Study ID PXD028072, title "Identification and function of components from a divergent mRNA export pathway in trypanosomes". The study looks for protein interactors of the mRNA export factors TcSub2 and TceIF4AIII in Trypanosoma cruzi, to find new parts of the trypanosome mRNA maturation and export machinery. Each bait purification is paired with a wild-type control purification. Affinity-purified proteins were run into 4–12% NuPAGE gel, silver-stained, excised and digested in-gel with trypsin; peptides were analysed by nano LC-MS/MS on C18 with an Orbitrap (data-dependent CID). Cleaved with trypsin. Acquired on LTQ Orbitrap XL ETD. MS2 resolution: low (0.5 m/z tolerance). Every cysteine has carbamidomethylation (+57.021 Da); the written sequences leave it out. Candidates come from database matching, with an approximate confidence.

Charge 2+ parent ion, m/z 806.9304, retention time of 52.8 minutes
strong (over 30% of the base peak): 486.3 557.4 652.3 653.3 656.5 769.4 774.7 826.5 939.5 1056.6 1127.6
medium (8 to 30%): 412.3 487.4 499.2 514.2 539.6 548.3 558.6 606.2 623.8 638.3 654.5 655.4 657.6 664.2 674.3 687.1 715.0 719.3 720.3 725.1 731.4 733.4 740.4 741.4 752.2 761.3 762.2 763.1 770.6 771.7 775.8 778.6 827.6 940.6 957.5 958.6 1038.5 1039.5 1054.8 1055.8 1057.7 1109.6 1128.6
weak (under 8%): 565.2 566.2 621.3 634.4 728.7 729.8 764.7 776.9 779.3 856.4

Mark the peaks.
486.3,y4
557.4,y5 +A
656.5,y6 +V
769.4,y7 +I
826.5,y8 +G
939.5,y9 +L
1054.8,y10 +D
674.3,b6
957.5,b9 +LGI
1056.6,b10 +V
1127.6,b11 +A
1038.5,b10-H2O
1109.6,b11-H2O
487.4,y4+i
657.6,y6+i
770.6,y7+i
827.6,y8+i
940.6,y9+i
958.6,b9+i
1055.8,y10+i
1057.7,b10+i
1128.6,b11+i

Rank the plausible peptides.
  EAEQTDLGIVAPTIR [very strong, 99%]

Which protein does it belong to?
Uncharacterized protein (TCDM_04147, V5BRN5), residues 418 to 432.

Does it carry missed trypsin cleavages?
It has none.

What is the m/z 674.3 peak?
The ion b6 gives the peak at m/z 674.3; it corresponds to the first 6 residues (EAEQTD), charge 1+.

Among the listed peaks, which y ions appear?
y4, y5, y6, y7, y8, y9 and y10.